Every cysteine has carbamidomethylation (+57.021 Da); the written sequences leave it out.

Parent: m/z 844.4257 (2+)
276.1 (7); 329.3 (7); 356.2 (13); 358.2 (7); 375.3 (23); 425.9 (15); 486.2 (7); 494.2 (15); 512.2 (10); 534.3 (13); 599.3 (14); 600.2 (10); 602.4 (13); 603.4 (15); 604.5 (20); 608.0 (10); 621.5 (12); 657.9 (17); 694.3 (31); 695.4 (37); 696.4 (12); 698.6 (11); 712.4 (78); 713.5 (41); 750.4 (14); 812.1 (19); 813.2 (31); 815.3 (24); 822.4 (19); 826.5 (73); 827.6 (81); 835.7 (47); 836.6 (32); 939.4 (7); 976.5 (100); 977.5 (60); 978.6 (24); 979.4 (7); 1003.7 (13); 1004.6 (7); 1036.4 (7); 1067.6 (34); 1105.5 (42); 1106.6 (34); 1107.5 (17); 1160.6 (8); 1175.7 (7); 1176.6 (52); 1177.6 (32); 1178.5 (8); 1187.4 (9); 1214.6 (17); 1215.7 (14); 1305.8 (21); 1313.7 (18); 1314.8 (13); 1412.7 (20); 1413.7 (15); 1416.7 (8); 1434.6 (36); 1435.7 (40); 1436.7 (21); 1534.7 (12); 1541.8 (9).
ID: [Delta:H(2)C(2)]-KVEEAEPEEFVVEK
Estimated probability: 80%
Observed mass: 1686.837 Da
Fragment assignments:
276.1: y2
375.3: y3
621.5: y5
750.4: y6
976.5: y8
1105.5: y9
1176.6: y10
1305.8: y11
1434.6: y12
512.2: b4
712.4: b6
1067.6: b9
534.3: b9^2+
1214.6: b10
608.0: b10^2+
1313.7: b11
1412.7: b12
1541.8: b13
358.2: y3-NH3
603.4: y5-H2O
604.5: y5-NH3
1416.7: y12-H2O
494.2: b4-H2O
694.3: b6-H2O
695.4: b6-NH3
835.7: precursor-H2O^2+
696.4: b6-NH3 iso1
713.5: b6 iso1
977.5: y8 iso1
1106.6: y9 iso1
1177.6: y10 iso1
1215.7: b10 iso1
1314.8: b11 iso1
1413.7: b12 iso1
1435.7: y12 iso1

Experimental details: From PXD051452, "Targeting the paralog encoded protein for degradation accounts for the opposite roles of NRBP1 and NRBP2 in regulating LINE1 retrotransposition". Sample species: Homo sapiens. Sample conditions: strain: MCF-7; material: cells; extract: immunoprecipitate, in-gel trypsin digest. The peptides come from proteins digested with trypsin. Fragments were measured at unit resolution, so match them within 0.5 m/z.